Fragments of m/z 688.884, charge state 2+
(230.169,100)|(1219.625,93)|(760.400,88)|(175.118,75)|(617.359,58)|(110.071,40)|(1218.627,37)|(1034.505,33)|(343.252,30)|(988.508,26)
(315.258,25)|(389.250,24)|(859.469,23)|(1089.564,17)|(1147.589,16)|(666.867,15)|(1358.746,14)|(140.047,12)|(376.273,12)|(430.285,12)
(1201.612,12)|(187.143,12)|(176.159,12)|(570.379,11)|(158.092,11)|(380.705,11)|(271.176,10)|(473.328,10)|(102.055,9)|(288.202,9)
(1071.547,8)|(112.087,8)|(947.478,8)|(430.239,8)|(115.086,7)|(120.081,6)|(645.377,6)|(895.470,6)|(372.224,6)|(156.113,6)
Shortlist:
* (tmt)-LSTNDVETIR | 0.99
Chemical formula: C55[13C]4H102N15[15N]O21
Matched intensity: 63%
From protein: Protein kinase domain-containing protein (NEMVEDRAFT_v1g173313, A7SQU3)
Protein positions: 1266-1275
Taxon: Nematostella vectensis
Observed mass: 1375.753 Da
Order not fixed by the main ion series: T3-N4
Peak annotations: 102.06 immonium E, 112.09 immonium R-NH3, 158.09 y1-NH3, 175.12 y1, 230.17 intact tag, 271.18 y2-NH3, 288.20 y2, 315.26 a1, 343.25 b1, 372.22 y3-NH3, 389.25 y3, 430.29 b2, 617.36 y5, 645.38 b4, 760.40 b5, 859.47 b6, 947.48 y8, 988.51 b7, 1034.51 y9, 1071.55 b8-H2O, 1089.56 b8

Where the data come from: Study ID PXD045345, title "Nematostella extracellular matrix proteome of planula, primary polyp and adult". The material is from Nematostella vectensis. Proteins were cut into peptides with trypsin. Acquisition instrument: Q Exactive.